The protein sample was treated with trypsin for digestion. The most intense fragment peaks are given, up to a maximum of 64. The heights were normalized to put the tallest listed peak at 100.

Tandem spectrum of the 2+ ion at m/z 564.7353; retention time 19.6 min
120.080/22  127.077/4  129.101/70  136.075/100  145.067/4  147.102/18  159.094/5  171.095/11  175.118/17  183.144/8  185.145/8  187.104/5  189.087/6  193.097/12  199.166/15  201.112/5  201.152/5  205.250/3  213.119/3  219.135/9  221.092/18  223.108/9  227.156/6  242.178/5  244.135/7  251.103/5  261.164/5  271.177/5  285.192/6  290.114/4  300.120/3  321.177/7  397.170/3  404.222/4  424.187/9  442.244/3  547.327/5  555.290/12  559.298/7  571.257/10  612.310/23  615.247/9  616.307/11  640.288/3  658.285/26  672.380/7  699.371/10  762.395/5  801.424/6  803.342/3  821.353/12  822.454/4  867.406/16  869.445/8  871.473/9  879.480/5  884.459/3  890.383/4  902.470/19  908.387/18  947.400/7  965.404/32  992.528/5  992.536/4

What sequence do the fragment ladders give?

Precursor (2+) at m/z 564.7353: neutral mass 1127.456 Da.

y series | from C-terminus | start H2O + H+ (19.018):
y? 321.177: +302.159 = a gap, left open
y? 424.187: +103.010 = C
y? 571.257: +147.070 = F
y? 658.285: +87.028 = S
y? 821.353: +163.068 = Y
y? 908.387: +87.034 = S
y? 965.404: +57.017 = G
Intact peptide (MH+) less the final y ion: 163.06 = Y

These singly charged ions give only part of the sequence: YGSYSFC<gap 302.159>.

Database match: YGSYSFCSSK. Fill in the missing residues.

302.159 = SSK (calculated 302.159)
Peptide mass: 1127.459 Da (calculated).

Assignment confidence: very strong
Explained peaks: imm. F at 120.080; y1-H2O at 129.101; imm. Y at 136.075; a2 at 193.097; b2 at 221.092; int SY-CO at 223.108; int SY at 251.103; b3-H2O at 290.114; y3 at 321.177; y4 at 424.187; y5 at 571.257; y6 at 658.285; y7-H2O at 803.342; y7 at 821.353; y8-H2O at 890.383; y8 at 908.387; y9-H2O at 947.400; y9 at 965.404